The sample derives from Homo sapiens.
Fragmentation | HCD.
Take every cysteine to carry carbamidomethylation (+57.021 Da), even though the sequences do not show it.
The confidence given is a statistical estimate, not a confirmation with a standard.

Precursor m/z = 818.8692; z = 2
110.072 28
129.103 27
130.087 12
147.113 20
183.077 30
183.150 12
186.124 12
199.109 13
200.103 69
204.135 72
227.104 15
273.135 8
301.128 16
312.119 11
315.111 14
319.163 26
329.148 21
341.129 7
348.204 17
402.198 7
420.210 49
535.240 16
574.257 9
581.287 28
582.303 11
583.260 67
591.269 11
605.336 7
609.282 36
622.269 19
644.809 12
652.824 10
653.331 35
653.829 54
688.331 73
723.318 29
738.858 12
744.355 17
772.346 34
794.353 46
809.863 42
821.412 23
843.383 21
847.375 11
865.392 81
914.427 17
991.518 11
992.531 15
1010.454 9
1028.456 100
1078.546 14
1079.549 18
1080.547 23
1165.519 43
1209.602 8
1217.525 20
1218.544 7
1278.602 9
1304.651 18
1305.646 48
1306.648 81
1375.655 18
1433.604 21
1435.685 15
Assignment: CTPLHYAATSDTDGK
Probability correct: 99%
Lower-ranked matches: none close
Formula: C68H105N19O26S
Mass error: +2.4 ppm
Matched intensity: 65%
Bond coverage: 14 of 14
Taxon: Homo sapiens
Precursor neutral mass: 1635.724 Da
Fragment matches:
110.072 28 immonium H
129.103 27 y1-H2O+
130.087 12 y1-NH3+
147.113 20 y1+
183.077 30 none
183.150 12 none
186.124 12 y2-H2O+
199.109 13 int(TP)
200.103 69 none
204.135 72 y2+
227.104 15 none
273.135 8 none
301.128 16 none
312.119 11 none
315.111 14 none
319.163 26 y3+
329.148 21 none
341.129 7 b3-H2O+
348.204 17 int(PLH)
402.198 7 y4-H2O+
420.210 49 y4+
535.240 16 y5+
574.257 9 y11-H2O++
581.287 28 a5+
582.303 11 int(PLHYA)
583.260 67 y11++
591.269 11 b5-H2O+
605.336 7 none
609.282 36 b5+
622.269 19 y6+
644.809 12 none
652.824 10 none
653.331 35 none
653.829 54 none
688.331 73 y13++
723.318 29 y7+
738.858 12 y14++
744.355 17 a6+
772.346 34 b6+
794.353 46 y8+
809.863 42 precursor-H2O++
821.412 23 none
843.383 21 b7+
847.375 11 y9-H2O+
865.392 81 y9+
914.427 17 b8+
991.518 11 none
992.531 15 none
1010.454 9 y10-H2O+
1028.456 100 y10+
1078.546 14 none
1079.549 18 none
1080.547 23 none
1165.519 43 y11+
1209.602 8 none
1217.525 20 b11+
1218.544 7 none
1278.602 9 y12+
1304.651 18 none
1305.646 48 none
1306.648 81 none
1375.655 18 y13+
1433.604 21 b13+
1435.685 15 none